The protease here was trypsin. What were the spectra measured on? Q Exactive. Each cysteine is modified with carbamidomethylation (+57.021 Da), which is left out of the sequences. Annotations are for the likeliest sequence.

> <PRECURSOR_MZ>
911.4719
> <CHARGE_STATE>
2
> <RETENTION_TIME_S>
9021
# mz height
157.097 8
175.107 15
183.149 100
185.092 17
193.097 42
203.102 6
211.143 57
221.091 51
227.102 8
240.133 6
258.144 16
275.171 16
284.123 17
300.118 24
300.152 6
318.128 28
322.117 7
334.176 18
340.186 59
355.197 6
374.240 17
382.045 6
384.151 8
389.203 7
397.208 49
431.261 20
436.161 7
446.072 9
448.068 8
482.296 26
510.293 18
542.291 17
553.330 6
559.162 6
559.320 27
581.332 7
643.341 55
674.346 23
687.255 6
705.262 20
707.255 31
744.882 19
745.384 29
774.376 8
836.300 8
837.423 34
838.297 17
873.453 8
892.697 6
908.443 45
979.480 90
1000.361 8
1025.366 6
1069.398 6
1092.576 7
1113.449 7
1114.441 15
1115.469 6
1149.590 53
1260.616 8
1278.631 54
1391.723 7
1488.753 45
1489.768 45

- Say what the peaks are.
  y2 275.171
y3 374.240
y4 431.261
y5 559.320
y6 674.346
y8 908.443
y9 979.480
y10 1092.576
y11 1149.590
y12 1278.631
y13 1391.723
y14 1488.753
y14^2 744.882
b2 221.091
b3 334.176
y2-17 258.144
y5-17 542.291
y12-18 1260.616
a2 193.097
internal GV 157.097
internal LP-28 183.149
internal LP 211.143
internal PIE 340.186
internal PIEG 397.208
internal PIEGI 510.293
internal PIEGIA 581.332
y14^2 isotope 745.384
y14 isotope 1489.768

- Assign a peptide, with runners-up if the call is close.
  GYLPIEGIAAYDQGVQK, confident

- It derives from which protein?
  Aspartate aminotransferase (aspC, P72173), residues 66 to 82.

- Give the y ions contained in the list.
  y2, y3, y4, y5, y6, y8, y9, y10, y11, y12, y13 and y14.

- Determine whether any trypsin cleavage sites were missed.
  Zero.

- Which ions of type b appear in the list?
  b2 and b3.